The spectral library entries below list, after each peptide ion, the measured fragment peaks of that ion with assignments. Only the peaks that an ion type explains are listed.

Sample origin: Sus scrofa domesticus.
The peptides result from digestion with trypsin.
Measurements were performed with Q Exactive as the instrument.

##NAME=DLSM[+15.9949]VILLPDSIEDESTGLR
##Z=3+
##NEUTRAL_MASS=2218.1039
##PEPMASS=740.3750
MZ | Intensity | assignment
906.415 | 1000 | y8
777.372 | 668 | y7
662.346 | 506 | y6
213.087 | 430 | int(PD)
300.119 | 385 | int(PDS)
533.304 | 367 | y5
201.123 | 322 | a2
175.119 | 317 | y1
1106.531 | 312 | y10
1318.613 | 292 | y12
282.108 | 272 | int(PDS-H2O)
675.338 | 263 | b6
562.253 | 260 | b5
788.422 | 231 | b7
1221.558 | 191 | y11
888.402 | 180 | y8-H2O
445.174 | 176 | b4-H2O
1019.500 | 152 | y9
446.272 | 150 | y4
334.142 | 150 | int(SM[+15.9949]V)
447.226 | 149 | int(LSM[+15.9949]V)
345.223 | 146 | y3
199.180 | 143 | int(IL-CO)
185.092 | 135 | int(PD-CO)
235.074 | 134 | int(SM[+15.9949])
659.810 | 129 | y12 2+
463.184 | 127 | b4
227.175 | 125 | int(IL)
229.118 | 109 | b2
901.507 | 90 | b8
644.338 | 90 | y6-H2O
102.055 | 88 | immonium E
298.139 | 87 | b3-H2O
544.246 | 84 | b5-H2O
770.416 | 76 | b7-H2O
413.202 | 75 | int(LPDS)
217.063 | 68 | int(SM[+15.9949]-H2O)
213.159 | 66 | int(VI)
534.257 | 65 | a5
647.344 | 65 | a6
360.194 | 64 | int(M[+15.9949]VI)
158.093 | 60 | y1-NH3
650.805 | 56 | y12-H2O 2+
288.203 | 55 | y2
348.157 | 50 | int(LSM[+15.9949])
Certainty: 0.99

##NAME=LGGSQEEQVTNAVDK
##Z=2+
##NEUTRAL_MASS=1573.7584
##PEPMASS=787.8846
MZ | Intensity | assignment
647.334 | 1000 | y6
746.406 | 893 | y7
262.139 | 805 | y2
1003.493 | 733 | y9
129.102 | 646 | y1-H2O
216.098 | 523 | int(SQ)
432.246 | 477 | y4
147.113 | 450 | y1
546.289 | 443 | y5
171.113 | 426 | b2
101.071 | 403 | immonium Q
874.451 | 400 | y8
361.208 | 264 | y3
258.108 | 228 | int(QE)
228.134 | 176 | b3
130.086 | 158 | y1-NH3
102.056 | 142 | immonium E
330.139 | 131 | int(GGSQ)
273.118 | 131 | int(GSQ)
426.198 | 130 | b5-NH3
230.115 | 129 | int(QE-CO)
198.089 | 128 | int(SQ-H2O)
287.138 | 124 | int(TNA)
315.164 | 115 | b4
Certainty: 0.99